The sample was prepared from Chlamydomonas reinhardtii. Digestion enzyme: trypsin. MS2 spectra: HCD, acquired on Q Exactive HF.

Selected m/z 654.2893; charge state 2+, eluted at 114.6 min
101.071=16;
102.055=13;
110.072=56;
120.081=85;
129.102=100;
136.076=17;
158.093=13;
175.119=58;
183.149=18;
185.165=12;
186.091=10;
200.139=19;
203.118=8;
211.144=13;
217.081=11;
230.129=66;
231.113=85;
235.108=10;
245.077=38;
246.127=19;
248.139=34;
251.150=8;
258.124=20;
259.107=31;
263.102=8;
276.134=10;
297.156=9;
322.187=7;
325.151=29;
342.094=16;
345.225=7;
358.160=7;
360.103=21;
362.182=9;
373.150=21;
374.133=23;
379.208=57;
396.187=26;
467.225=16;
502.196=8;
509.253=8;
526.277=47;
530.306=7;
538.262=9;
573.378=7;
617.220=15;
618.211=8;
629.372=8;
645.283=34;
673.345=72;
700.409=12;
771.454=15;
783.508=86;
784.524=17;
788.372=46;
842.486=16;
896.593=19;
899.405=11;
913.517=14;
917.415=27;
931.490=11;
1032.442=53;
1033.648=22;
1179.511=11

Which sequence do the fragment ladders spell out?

Converting the precursor at m/z 654.2893 (2+) to neutral mass gives 1306.564 Da.

y-ion series, C-terminus onward, starting at 19.018 (water plus a proton):
y1 175.119: +156.101 = R
y2 322.187: +147.068 = F
y3 379.208: +57.021 = G
y4 526.277: +147.069 = F
y5 673.345: +147.068 = F
y6 788.372: +115.027 = D
y7 917.415: +129.043 = E
y8 1032.442: +115.027 = D
y9 1179.511: +147.069 = F
From: last y ion; to: whole peptide (MH+); difference: 128.06 = Q

matched_peptide = QFDEDFFGFR; calculated_mass = 1306.562 Da.

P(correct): 0.99
Labelled peaks: 101.071 = a1 | 102.055 = imm E | 120.081 = imm F | 158.093 = y1-NH3 | 175.119 = y1 | 217.081 = int. DE-CO | 235.108 = int. FD-CO | 245.077 = int. DE | 248.139 = a2 | 258.124 = b2-H2O | 259.107 = b2-NH3 | 263.102 = int. FD | 276.134 = b2 | 322.187 = y2 | 342.094 = int. DED-H2O | 360.103 = int. DED | 362.182 = y3-NH3 | 373.150 = b3-H2O | 374.133 = b3-NH3 | 379.208 = y3 | 502.196 = b4-H2O | 509.253 = y4-NH3 | 526.277 = y4 | 617.220 = b5-H2O | 645.283 = p-H2O²⁺ | 673.345 = y5 | 788.372 = y6 | 899.405 = y7-H2O | 917.415 = y7 | 1032.442 = y8 | 1179.511 = y9